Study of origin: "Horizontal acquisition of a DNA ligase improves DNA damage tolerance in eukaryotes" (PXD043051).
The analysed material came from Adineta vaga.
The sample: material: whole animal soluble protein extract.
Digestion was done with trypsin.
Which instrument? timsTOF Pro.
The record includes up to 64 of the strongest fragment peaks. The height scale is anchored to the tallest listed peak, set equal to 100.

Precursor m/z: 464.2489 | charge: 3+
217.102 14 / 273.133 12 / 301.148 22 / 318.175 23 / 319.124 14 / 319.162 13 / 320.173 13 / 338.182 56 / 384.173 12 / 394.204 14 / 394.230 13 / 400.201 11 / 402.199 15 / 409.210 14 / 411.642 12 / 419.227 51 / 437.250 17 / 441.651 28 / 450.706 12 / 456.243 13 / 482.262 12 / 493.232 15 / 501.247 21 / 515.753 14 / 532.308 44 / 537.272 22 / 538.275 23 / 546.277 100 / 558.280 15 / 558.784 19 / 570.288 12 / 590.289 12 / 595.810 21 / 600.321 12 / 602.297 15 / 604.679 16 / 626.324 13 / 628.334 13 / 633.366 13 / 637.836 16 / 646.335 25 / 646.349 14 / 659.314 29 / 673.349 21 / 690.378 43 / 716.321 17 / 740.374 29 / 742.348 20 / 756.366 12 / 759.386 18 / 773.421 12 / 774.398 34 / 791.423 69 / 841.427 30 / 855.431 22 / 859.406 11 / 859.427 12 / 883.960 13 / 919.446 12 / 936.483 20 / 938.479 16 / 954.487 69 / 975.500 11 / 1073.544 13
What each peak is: y(3)+ +NGK 318.175, y(4)+ +T 419.227, y(5)+ +L 532.308, y(7)+ +GT 690.378, y(8)+ +T 791.423, y(9)+ +Y 954.487, y(10)++ +H 546.277, y(11)++ +V 595.810, y(12)++ +T 646.335, b(4)+ 437.250, b(5)+ +Y 600.321, b(8)+ +TGT 859.427, y(3)-NH3+ 301.148, y(4)-NH3+ 402.199, y(7)-NH3+ 673.349, y(8)-H2O+ 773.421, y(8)-NH3+ 774.398, y(9)-H2O+ 936.483, y(10)-H2O++ 537.272, b(7)-H2O+ 740.374, b(8)-H2O+ 841.427, int(TVH-H2O) 320.173, int(TVH) 338.182, int(TVHY) 501.247
ID: VTVHYTGTLTNGK
Reliability: very high, 99%
Mods: none
Theoretical neutral mass: 1389.7252 Da
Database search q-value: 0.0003
Order not shown by the fragments: G7-T8, N11-K13